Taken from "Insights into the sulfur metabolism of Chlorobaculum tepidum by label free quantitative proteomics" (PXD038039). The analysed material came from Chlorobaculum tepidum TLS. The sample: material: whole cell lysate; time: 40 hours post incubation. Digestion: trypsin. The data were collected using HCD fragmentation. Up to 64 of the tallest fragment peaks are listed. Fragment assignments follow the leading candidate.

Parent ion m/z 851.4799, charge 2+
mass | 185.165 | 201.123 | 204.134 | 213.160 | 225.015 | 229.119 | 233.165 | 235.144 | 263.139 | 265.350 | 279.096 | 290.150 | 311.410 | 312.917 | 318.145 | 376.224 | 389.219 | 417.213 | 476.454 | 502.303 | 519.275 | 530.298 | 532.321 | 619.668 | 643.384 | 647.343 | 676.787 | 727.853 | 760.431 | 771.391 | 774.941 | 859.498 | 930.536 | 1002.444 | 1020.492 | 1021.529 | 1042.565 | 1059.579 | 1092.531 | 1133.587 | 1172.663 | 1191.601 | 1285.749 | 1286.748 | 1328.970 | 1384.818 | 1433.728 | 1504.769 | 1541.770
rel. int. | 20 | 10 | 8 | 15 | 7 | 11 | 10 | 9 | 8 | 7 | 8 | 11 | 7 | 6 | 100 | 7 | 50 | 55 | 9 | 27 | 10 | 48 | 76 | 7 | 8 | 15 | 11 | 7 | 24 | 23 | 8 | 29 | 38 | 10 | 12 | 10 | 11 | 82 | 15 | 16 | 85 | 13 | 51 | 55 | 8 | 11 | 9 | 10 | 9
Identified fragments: 532.321 y4; 647.343 y5; 760.431 y6; 859.498 y7; 930.536 y8; 1059.579 y9; 1172.663 y10; 1285.749 y11; 1384.818 y12; 318.145 b3; 417.213 b4; 530.298 b5; 643.384 b6; 290.150 a3; 389.219 a4; 502.303 a5; 185.165 int(VL-CO); 201.123 int(LD-CO); 213.160 int(VL); 229.119 int(LD); 235.144 int(YV-CO); 263.139 int(YV); 376.224 int(YVL); 1286.748 y11 iso1
Rank 1: PGYVLIEAVLDKQTR [confident]
Calculated mass: 1700.9461 Da
Precursor mass error: -0.5 ppm
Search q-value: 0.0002
Source protein: Transcription termination/antitermination protein NusG (nusG, Q8KG20)
Protein positions: 75-89
Measured neutral mass: 1700.945 Da